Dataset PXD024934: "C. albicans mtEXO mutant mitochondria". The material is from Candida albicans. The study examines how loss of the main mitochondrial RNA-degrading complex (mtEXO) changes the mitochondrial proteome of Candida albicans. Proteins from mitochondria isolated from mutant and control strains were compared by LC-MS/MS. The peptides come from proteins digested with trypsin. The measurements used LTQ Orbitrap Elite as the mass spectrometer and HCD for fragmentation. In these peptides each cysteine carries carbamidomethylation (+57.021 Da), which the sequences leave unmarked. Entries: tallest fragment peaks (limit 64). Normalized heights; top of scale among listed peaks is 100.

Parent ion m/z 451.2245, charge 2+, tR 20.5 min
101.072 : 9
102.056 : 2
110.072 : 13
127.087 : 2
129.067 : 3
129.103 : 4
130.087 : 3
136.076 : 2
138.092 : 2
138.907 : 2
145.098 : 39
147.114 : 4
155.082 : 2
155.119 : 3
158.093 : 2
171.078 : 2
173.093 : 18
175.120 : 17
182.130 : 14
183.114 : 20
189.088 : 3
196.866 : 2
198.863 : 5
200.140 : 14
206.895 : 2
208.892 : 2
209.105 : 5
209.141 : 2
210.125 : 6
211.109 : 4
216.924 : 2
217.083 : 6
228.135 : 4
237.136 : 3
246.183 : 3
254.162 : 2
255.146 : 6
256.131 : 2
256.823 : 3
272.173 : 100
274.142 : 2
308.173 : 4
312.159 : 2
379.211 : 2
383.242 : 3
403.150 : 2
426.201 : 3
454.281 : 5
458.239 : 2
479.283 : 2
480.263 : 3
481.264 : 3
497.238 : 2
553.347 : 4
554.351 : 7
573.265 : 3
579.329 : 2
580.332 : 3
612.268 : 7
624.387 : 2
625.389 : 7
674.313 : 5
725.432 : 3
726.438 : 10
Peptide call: QVTDADPR (high, 99%)
Modifications: none; Formula: C36H60N12O15; Calculated monoisotopic mass: 900.4301 Da; Precursor mass error: +4.8 ppm; Intensity explained: 47%; Bonds covered: 5 of 7; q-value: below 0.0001; Precursor neutral mass: 900.434 Da
Matched peaks: 175.120 is y1+ +R, 272.173 is y2+ +P, 458.239 is y4+ +AD, 573.265 is y5+ +D, 674.313 is y6+ +T, 228.135 is b2+ +QV, 158.093 is y1-NH3+, 254.162 is y2-H2O+, 255.146 is y2-NH3+, 210.125 is b2-H2O+, 211.109 is b2-NH3+, 312.159 is b3-NH3+, 426.201 is b4-H2O+, 497.238 is b5-H2O+, 612.268 is b6-H2O+, 101.072 is a1+, 200.140 is a2+, 189.088 is int TD-CO, 217.083 is int TD, 403.150 is int TDAD